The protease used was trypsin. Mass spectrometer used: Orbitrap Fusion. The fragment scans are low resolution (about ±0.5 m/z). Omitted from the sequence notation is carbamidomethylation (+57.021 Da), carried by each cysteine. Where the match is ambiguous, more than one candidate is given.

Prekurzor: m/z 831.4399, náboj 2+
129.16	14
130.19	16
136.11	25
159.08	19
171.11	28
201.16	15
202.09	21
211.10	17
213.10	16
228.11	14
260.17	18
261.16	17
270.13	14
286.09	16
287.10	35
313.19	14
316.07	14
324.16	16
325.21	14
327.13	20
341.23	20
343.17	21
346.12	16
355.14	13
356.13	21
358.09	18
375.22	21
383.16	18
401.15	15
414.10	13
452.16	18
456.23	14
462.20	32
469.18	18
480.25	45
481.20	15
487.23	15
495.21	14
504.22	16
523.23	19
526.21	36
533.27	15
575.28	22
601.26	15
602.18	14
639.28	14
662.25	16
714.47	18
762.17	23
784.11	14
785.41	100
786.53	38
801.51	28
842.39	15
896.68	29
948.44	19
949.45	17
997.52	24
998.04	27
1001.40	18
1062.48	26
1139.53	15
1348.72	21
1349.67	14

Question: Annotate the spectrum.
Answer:
260.17,y2 +IK
375.22,y3 +D
462.20,y4 +S
575.28,y5 +L
785.41,y7 +PL
948.44,y8 +Y
1062.48,y9 +N
202.09,b3 +SGG
487.23,b6 +IGD
469.18,b6-H2O
287.10,a4
136.11,imm. Y
786.53,y7 isotope

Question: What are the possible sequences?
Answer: SGGIGDLNYPLLSDIK
Conf.: high
Not ruled out: nothing close